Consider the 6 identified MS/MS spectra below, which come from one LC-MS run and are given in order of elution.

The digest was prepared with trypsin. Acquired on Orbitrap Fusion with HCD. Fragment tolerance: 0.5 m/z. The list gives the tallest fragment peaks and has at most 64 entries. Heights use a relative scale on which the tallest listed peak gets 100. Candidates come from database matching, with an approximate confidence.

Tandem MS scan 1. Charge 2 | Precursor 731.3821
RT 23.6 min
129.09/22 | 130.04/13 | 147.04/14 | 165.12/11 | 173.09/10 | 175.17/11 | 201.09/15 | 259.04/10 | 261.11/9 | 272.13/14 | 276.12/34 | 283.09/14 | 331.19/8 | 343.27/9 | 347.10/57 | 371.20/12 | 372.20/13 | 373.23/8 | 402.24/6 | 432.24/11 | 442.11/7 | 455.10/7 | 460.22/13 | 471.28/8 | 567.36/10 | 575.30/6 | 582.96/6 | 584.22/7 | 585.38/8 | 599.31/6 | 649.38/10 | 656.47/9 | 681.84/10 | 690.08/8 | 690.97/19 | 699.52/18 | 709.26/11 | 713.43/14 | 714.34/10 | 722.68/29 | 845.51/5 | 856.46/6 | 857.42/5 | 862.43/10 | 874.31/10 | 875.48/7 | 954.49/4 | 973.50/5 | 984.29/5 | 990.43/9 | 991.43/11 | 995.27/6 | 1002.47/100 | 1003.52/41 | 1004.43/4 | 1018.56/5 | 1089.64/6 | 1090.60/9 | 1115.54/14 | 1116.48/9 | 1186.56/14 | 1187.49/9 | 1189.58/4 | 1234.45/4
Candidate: M[+15.9949]QAIPMTLRGAEK [0.98]
Chemical formula: C61H108N18O19S2
Intensity explained: 41%
Bond coverage: 3 of 12
Stretches of unproven order: M1-I4, P5-A11
Identified fragments:
129.09/22 = y1-18 | 130.04/13 = unknown | 147.04/14 = y1 | 165.12/11 = unknown | 173.09/10 = unknown | 175.17/11 = unknown | 201.09/15 = unknown | 259.04/10 = b2-17 or y2-17 | 261.11/9 = unknown | 272.13/14 = unknown | 276.12/34 = y2 | 283.09/14 = unknown | 331.19/8 = unknown | 343.27/9 = unknown | 347.10/57 = y3 or b3 | 371.20/12 = unknown | 372.20/13 = unknown | 373.23/8 = unknown | 402.24/6 = unknown | 432.24/11 = a4 | 442.11/7 = b4-18 | 455.10/7 = unknown | 460.22/13 = b4 | 471.28/8 = unknown | 567.36/10 = unknown | 575.30/6 = unknown | 582.96/6 = unknown | 584.22/7 = unknown | 585.38/8 = unknown | 599.31/6 = unknown | 649.38/10 = unknown | 656.47/9 = unknown | 681.84/10 = unknown | 690.08/8 = unknown | 690.97/19 = unknown | 699.52/18 = unknown | 709.26/11 = unknown | 713.43/14 = unknown | 714.34/10 = unknown | 722.68/29 = unknown | 845.51/5 = unknown | 856.46/6 = unknown | 857.42/5 = unknown | 862.43/10 = unknown | 874.31/10 = unknown | 875.48/7 = unknown | 954.49/4 = unknown | 973.50/5 = unknown | 984.29/5 = unknown | 990.43/9 = unknown | 991.43/11 = unknown | 995.27/6 = unknown | 1002.47/100 = y9 | 1003.52/41 = y9 isotope | 1004.43/4 = unknown | 1018.56/5 = unknown | 1089.64/6 = unknown | 1090.60/9 = unknown | 1115.54/14 = y10 or b10 | 1116.48/9 = unknown | 1186.56/14 = b11 or y11 | 1187.49/9 = unknown | 1189.58/4 = unknown | 1234.45/4 = unknown

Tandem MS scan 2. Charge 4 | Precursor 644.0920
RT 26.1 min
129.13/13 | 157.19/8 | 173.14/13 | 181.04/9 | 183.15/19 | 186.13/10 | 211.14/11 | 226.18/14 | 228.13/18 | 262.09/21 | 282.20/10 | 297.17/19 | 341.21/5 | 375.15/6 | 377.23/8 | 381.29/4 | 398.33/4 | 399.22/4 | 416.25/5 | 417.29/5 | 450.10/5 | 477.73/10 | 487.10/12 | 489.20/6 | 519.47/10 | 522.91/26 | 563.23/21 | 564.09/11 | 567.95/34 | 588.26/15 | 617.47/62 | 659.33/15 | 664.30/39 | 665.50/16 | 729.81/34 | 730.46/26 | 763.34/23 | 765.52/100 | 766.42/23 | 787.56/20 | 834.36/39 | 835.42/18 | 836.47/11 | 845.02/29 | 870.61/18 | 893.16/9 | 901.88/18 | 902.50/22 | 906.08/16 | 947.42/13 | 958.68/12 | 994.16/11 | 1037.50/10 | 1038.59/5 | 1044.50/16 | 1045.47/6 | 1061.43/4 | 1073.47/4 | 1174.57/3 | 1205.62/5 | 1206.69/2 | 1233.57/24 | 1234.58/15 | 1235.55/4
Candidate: IHRQIYEHGVPQAPLAVTGETEK [0.99]
Chemical formula: C114H181N33O35
Intensity explained: 54%
Bond coverage: 10 of 22
Stretches of unproven order: I1-G9, P11-Q12, G19-E20, T21-K23
Identified fragments:
129.13/13 = y1-18 | 157.19/8 = unknown | 173.14/13 = unknown | 181.04/9 = unknown | 183.15/19 = unknown | 186.13/10 = unknown | 211.14/11 = unknown | 226.18/14 = unknown | 228.13/18 = unknown | 262.09/21 = unknown | 282.20/10 = y5^2 | 297.17/19 = unknown | 341.21/5 = unknown | 375.15/6 = unknown | 377.23/8 = y3 | 381.29/4 = unknown | 398.33/4 = unknown | 399.22/4 = unknown | 416.25/5 = unknown | 417.29/5 = unknown | 450.10/5 = unknown | 477.73/10 = unknown | 487.10/12 = b12^3 | 489.20/6 = y4-17 | 519.47/10 = unknown | 522.91/26 = y10^2 | 563.23/21 = y5 | 564.09/11 = unknown | 567.95/34 = b9^2 | 588.26/15 = unknown | 617.47/62 = b10^2 | 659.33/15 = unknown | 664.30/39 = y6 | 665.50/16 = unknown | 729.81/34 = b12^2 | 730.46/26 = unknown | 763.34/23 = y7 | 765.52/100 = b13^2 | 766.42/23 = unknown | 787.56/20 = unknown | 834.36/39 = y8 | 835.42/18 = y8 isotope | 836.47/11 = unknown | 845.02/29 = unknown | 870.61/18 = b15^2 | 893.16/9 = unknown | 901.88/18 = unknown | 902.50/22 = unknown | 906.08/16 = b16^2 | 947.42/13 = y9 | 958.68/12 = unknown | 994.16/11 = unknown | 1037.50/10 = unknown | 1038.59/5 = unknown | 1044.50/16 = y10 | 1045.47/6 = y10 isotope | 1061.43/4 = unknown | 1073.47/4 = unknown | 1174.57/3 = unknown | 1205.62/5 = unknown | 1206.69/2 = unknown | 1233.57/24 = b10 | 1234.58/15 = b10 isotope | 1235.55/4 = unknown

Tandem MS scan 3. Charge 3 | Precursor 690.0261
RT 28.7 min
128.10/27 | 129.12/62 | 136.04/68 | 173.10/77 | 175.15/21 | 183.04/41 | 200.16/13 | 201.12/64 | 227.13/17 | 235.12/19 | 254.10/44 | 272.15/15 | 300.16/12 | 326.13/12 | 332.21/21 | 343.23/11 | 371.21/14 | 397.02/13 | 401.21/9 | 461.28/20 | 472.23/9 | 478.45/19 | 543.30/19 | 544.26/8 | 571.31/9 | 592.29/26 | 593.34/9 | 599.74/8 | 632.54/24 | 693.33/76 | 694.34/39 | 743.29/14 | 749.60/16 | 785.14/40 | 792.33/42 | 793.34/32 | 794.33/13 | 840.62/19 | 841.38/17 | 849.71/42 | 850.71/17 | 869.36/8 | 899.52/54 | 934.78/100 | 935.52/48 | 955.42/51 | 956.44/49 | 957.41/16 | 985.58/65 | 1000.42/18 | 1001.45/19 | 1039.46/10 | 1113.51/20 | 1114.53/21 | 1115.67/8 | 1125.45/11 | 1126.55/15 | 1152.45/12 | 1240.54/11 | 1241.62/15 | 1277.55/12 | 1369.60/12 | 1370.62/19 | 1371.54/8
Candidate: VTAVEAKEDGIYVTMEGKK [0.99]
Chemical formula: C90H150N22O31S
Intensity explained: 62%
Bond coverage: 15 of 18
Stretches of unproven order: V1-T2, G17-K19
Identified fragments:
128.10/27 = unknown | 129.12/62 = y1-18 | 136.04/68 = Imm-Y | 173.10/77 = a2 | 175.15/21 = unknown | 183.04/41 = b2-18 | 200.16/13 = unknown | 201.12/64 = b2 | 227.13/17 = unknown | 235.12/19 = unknown | 254.10/44 = b3-18 | 272.15/15 = b3 | 300.16/12 = unknown | 326.13/12 = unknown | 332.21/21 = y3 | 343.23/11 = a4 | 371.21/14 = b4 | 397.02/13 = unknown | 401.21/9 = unknown | 461.28/20 = y4 | 472.23/9 = b9^2 or a5 | 478.45/19 = y8^2 | 543.30/19 = a6 | 544.26/8 = unknown | 571.31/9 = b6 | 592.29/26 = y5 | 593.34/9 = y5 isotope | 599.74/8 = y16^3 | 632.54/24 = unknown | 693.33/76 = y6 | 694.34/39 = y6 isotope | 743.29/14 = unknown | 749.60/16 = y13^2 | 785.14/40 = y14^2 | 792.33/42 = y7 | 793.34/32 = unknown | 794.33/13 = unknown | 840.62/19 = y15-18^2 | 841.38/17 = unknown | 849.71/42 = y15^2 | 850.71/17 = unknown | 869.36/8 = b16^2 | 899.52/54 = unknown | 934.78/100 = y17^2 | 935.52/48 = unknown | 955.42/51 = y8 | 956.44/49 = unknown | 957.41/16 = unknown | 985.58/65 = unknown | 1000.42/18 = b10 | 1001.45/19 = unknown | 1039.46/10 = unknown | 1113.51/20 = b11 | 1114.53/21 = unknown | 1115.67/8 = unknown | 1125.45/11 = y10 | 1126.55/15 = unknown | 1152.45/12 = unknown | 1240.54/11 = y11 | 1241.62/15 = unknown | 1277.55/12 = unknown | 1369.60/12 = y12 | 1370.62/19 = unknown | 1371.54/8 = unknown

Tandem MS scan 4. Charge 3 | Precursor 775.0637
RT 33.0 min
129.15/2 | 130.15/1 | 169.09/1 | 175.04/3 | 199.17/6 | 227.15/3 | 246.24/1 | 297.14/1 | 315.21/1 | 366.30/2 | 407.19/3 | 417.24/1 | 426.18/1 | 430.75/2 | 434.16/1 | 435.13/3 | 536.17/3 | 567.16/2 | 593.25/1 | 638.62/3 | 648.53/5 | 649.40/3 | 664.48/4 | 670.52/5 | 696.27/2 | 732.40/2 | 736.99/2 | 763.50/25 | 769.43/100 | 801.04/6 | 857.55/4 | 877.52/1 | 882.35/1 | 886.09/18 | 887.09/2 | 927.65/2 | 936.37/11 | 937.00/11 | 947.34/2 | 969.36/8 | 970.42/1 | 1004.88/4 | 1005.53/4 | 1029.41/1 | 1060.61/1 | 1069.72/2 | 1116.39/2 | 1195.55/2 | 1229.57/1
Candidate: QGEHTGIQLILSGEESQRGQR [0.99]
Chemical formula: C95H159N33O35
Intensity explained: 59%
Bond coverage: 8 of 20
Stretches of unproven order: Q1-G2, H4-T5, S12-Q20
Identified fragments:
129.15/2 = unknown | 130.15/1 = unknown | 169.09/1 = unknown | 175.04/3 = y1 | 199.17/6 = unknown | 227.15/3 = unknown | 246.24/1 = unknown | 297.14/1 = unknown | 315.21/1 = unknown | 366.30/2 = unknown | 407.19/3 = unknown | 417.24/1 = unknown | 426.18/1 = unknown | 430.75/2 = unknown | 434.16/1 = unknown | 435.13/3 = b4-17 | 536.17/3 = b5-17 | 567.16/2 = y10^2 | 593.25/1 = unknown | 638.62/3 = unknown | 648.53/5 = unknown | 649.40/3 = unknown | 664.48/4 = unknown | 670.52/5 = y18^3 | 696.27/2 = unknown | 732.40/2 = unknown | 736.99/2 = y13^2 | 763.50/25 = unknown | 769.43/100 = p-18^3 | 801.04/6 = y14^2 | 857.55/4 = y15^2 | 877.52/1 = unknown | 882.35/1 = unknown | 886.09/18 = y16^2 | 887.09/2 = unknown | 927.65/2 = unknown | 936.37/11 = y17^2 or a9 | 937.00/11 = unknown | 947.34/2 = unknown | 969.36/8 = unknown | 970.42/1 = unknown | 1004.88/4 = unknown | 1005.53/4 = y18^2 | 1029.41/1 = unknown | 1060.61/1 = unknown | 1069.72/2 = y19^2 | 1116.39/2 = unknown | 1195.55/2 = unknown | 1229.57/1 = unknown

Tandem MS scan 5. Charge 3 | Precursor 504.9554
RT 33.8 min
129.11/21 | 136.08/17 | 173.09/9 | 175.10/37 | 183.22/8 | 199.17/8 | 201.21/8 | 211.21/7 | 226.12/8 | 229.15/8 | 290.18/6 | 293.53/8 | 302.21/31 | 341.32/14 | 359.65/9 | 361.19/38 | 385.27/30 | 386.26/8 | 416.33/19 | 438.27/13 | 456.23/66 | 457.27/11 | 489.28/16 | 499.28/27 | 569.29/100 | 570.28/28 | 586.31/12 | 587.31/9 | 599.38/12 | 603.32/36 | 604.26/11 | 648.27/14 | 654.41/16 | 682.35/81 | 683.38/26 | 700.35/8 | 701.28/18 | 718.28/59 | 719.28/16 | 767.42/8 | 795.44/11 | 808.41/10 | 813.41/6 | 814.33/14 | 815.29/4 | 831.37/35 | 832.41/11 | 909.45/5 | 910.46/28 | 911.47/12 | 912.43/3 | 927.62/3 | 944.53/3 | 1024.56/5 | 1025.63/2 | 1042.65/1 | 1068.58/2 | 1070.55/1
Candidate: RLADLLLDNKADR [0.99]
Chemical formula: C64H113N21O21
Intensity explained: 82%
Bond coverage: 11 of 12
Stretches of unproven order: R1-L2
Identified fragments:
129.11/21 = a1 | 136.08/17 = b2^2 | 173.09/9 = unknown | 175.10/37 = y1 | 183.22/8 = unknown | 199.17/8 = unknown | 201.21/8 = unknown | 211.21/7 = unknown | 226.12/8 = unknown | 229.15/8 = unknown | 290.18/6 = y2 | 293.53/8 = unknown | 302.21/31 = y5^2 | 341.32/14 = b3 | 359.65/9 = y6^2 | 361.19/38 = y3 | 385.27/30 = unknown | 386.26/8 = unknown | 416.33/19 = y7^2 | 438.27/13 = b4-18 | 456.23/66 = b4 | 457.27/11 = b4 isotope | 489.28/16 = y4 | 499.28/27 = p-18^3 | 569.29/100 = b5 | 570.28/28 = b5 isotope | 586.31/12 = y5-17 | 587.31/9 = unknown | 599.38/12 = unknown | 603.32/36 = y5 | 604.26/11 = y5 isotope | 648.27/14 = unknown | 654.41/16 = unknown | 682.35/81 = b6 | 683.38/26 = b6 isotope | 700.35/8 = y6-18 | 701.28/18 = y6-17 | 718.28/59 = y6 | 719.28/16 = y6 isotope | 767.42/8 = unknown | 795.44/11 = b7 | 808.41/10 = unknown | 813.41/6 = y7-18 | 814.33/14 = y7-17 | 815.29/4 = y7-17 isotope | 831.37/35 = y7 | 832.41/11 = y7 isotope | 909.45/5 = unknown | 910.46/28 = b8 | 911.47/12 = b8 isotope | 912.43/3 = unknown | 927.62/3 = unknown | 944.53/3 = y8 | 1024.56/5 = b9 | 1025.63/2 = b9 isotope | 1042.65/1 = unknown | 1068.58/2 = unknown | 1070.55/1 = unknown

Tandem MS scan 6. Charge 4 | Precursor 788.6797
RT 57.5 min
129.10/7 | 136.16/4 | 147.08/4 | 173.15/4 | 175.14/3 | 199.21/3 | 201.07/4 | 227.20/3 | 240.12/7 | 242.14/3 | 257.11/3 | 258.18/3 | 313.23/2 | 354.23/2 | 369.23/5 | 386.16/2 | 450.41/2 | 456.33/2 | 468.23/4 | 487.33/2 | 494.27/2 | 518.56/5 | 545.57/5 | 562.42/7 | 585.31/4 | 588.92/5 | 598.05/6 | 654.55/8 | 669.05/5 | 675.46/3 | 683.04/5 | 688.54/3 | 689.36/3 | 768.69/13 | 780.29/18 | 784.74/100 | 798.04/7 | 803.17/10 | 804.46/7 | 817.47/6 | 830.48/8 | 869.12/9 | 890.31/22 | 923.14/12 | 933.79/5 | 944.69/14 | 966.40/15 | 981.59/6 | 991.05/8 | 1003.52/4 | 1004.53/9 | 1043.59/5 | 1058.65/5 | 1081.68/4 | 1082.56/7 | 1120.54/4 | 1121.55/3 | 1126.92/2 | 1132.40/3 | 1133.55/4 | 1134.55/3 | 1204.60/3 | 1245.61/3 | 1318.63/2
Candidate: RAAELSGLTHSAISTIEQDKVSPAISTLQK [0.90]
Chemical formula: C135H231N39O47
Intensity explained: 25%
Bond coverage: 11 of 29
Stretches of unproven order: R1-T9, S14-E17, S22-Q29
Identified fragments:
129.10/7 = unknown | 136.16/4 = unknown | 147.08/4 = y1 | 173.15/4 = unknown | 175.14/3 = unknown | 199.21/3 = unknown | 201.07/4 = unknown | 227.20/3 = unknown | 240.12/7 = unknown | 242.14/3 = unknown | 257.11/3 = y2-18 | 258.18/3 = y2-17 | 313.23/2 = unknown | 354.23/2 = unknown | 369.23/5 = unknown | 386.16/2 = unknown | 450.41/2 = b9^2 | 456.33/2 = unknown | 468.23/4 = unknown | 487.33/2 = unknown | 494.27/2 = unknown | 518.56/5 = unknown | 545.57/5 = unknown | 562.42/7 = b11^2 | 585.31/4 = unknown | 588.92/5 = unknown | 598.05/6 = b12^2 | 654.55/8 = b13^2 | 669.05/5 = unknown | 675.46/3 = unknown | 683.04/5 = unknown | 688.54/3 = unknown | 689.36/3 = unknown | 768.69/13 = unknown | 780.29/18 = b8-18 | 784.74/100 = unknown | 798.04/7 = unknown | 803.17/10 = unknown | 804.46/7 = unknown | 817.47/6 = unknown | 830.48/8 = unknown | 869.12/9 = b17^2 | 890.31/22 = unknown | 923.14/12 = y17^2 | 933.79/5 = b18^2 | 944.69/14 = y9 | 966.40/15 = unknown | 981.59/6 = unknown | 991.05/8 = b19^2 | 1003.52/4 = unknown | 1004.53/9 = unknown | 1043.59/5 = y10 | 1058.65/5 = y20^2 | 1081.68/4 = unknown | 1082.56/7 = unknown | 1120.54/4 = unknown | 1121.55/3 = unknown | 1126.92/2 = unknown | 1132.40/3 = unknown | 1133.55/4 = unknown | 1134.55/3 = unknown | 1204.60/3 = unknown | 1245.61/3 = unknown | 1318.63/2 = unknown